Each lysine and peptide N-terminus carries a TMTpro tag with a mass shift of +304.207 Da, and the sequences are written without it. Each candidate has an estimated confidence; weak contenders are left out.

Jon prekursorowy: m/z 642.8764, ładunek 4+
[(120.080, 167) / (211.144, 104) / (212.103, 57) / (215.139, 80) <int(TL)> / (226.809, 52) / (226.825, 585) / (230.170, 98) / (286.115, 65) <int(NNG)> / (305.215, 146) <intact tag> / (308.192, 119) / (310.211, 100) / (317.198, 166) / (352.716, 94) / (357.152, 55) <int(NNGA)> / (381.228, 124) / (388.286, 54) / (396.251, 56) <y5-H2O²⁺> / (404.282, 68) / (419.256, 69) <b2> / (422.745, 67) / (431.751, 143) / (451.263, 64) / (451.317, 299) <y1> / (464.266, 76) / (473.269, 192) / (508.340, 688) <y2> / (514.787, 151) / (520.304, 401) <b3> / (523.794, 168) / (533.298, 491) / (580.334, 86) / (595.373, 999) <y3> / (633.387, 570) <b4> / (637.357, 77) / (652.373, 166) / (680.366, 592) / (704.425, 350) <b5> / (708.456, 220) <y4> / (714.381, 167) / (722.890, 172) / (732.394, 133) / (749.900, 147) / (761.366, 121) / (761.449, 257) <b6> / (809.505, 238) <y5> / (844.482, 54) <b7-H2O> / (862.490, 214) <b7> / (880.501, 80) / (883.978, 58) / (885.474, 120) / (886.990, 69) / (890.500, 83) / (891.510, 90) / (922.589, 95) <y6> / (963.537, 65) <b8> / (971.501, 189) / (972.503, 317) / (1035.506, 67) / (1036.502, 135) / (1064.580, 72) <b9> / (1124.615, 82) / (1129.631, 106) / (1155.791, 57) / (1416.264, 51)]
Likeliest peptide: GGTLAGTTTLNNGAILTLSGK, 0.99
Monoisotopic mass: 2567.4780 Da
Observed mass: 2567.476 Da
Further peaks fit a co-eluting peptide: GGNFPLPLQFNNM[Oxidation]R (3+, m/z 642.34): 533.298 is b3, 680.366 is b4, 890.500 is b6, 1035.506 is y8

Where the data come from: Digestion protease: trypsin. MS instrument: Orbitrap Fusion Lumos.